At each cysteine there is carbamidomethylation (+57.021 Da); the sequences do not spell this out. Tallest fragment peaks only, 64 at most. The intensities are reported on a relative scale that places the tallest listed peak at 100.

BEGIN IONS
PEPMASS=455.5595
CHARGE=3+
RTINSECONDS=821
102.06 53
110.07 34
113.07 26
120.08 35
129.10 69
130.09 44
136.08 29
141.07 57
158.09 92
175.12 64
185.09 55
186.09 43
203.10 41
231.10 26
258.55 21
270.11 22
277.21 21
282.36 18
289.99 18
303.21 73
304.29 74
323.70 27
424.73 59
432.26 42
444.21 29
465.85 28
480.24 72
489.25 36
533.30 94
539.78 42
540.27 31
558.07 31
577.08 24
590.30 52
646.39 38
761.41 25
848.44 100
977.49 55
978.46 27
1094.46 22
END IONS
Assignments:
  102.06 E immonium
  158.09 a2
  175.12 y1
  185.09 int(TT-18)
  186.09 b2
  203.10 int(TT)
  231.10 int(TE)
  270.11 b3-17
  303.21 y2
  323.70 y5(2+)
  424.73 y7(2+)
  432.26 y3
  480.24 y8-18(2+)
  489.25 y8(2+)
  533.30 y4
  539.78 y9(2+)
  590.30 y10(2+)
  646.39 y5
  761.41 y6
  848.44 y7
  977.49 y8
Call: NATTESDLTEKR
Confidence: 99%
Alternative assignments: -
Elemental formula: C54H93N17O24; Calculated monoisotopic mass: 1363.6579 Da; Precursor mass error: -0.9 ppm; Backbone bonds with an ion: 10 of 11; Organism: Toxoplasma gondii; Residues the ladder does not order: N1-A2

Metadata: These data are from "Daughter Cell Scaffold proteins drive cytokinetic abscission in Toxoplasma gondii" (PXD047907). The sample under study is from Toxoplasma gondii GT1. Experimental condition: material: tachyzoites. Digestion enzyme: trypsin. The data come from Q Exactive.